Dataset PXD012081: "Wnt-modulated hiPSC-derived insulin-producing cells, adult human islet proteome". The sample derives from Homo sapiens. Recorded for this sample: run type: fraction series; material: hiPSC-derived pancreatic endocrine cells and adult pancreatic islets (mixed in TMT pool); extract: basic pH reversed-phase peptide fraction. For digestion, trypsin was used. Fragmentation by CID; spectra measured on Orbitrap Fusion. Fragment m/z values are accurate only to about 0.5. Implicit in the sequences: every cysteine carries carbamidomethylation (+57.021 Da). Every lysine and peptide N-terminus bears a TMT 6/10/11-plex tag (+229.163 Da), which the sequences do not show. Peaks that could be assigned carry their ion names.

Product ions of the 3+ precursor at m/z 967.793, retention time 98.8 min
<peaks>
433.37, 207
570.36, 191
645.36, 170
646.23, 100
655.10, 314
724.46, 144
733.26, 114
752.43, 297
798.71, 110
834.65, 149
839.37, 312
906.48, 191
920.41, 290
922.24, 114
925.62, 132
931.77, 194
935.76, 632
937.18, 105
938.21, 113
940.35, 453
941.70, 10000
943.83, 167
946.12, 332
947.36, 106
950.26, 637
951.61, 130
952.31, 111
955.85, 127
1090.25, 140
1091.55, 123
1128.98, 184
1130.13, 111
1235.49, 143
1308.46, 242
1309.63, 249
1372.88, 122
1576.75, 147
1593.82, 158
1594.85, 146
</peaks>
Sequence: unidentified